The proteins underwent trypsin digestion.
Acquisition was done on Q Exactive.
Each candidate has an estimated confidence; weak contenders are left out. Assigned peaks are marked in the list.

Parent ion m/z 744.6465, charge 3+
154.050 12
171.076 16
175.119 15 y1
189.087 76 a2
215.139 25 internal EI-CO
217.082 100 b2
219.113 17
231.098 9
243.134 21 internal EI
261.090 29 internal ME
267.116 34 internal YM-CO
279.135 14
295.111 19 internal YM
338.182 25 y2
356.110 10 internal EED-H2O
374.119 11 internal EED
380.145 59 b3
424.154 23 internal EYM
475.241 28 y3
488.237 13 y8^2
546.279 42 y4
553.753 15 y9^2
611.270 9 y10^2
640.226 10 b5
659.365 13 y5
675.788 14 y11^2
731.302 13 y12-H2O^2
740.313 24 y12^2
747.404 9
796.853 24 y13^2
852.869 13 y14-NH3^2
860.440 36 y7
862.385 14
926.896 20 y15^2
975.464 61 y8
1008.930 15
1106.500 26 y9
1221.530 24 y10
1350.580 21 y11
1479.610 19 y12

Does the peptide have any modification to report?
Yes, as follows: deamidation on N11.

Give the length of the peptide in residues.
A total of 18 residues.

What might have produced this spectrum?
SEYMEIEEDMN[+0.9840]NSIAHYR (confidence 0.98)

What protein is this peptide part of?
Potassium voltage-gated channel subfamily A member 1 (Kcna1, P16388), residues 452 to 469.

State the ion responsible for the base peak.
m/z 217.082 is identified as b2, representing the first 2 residues (SE), charge 1+.

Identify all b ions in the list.
b2, b3 and b5.

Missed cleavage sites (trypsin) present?
No missed cleavages.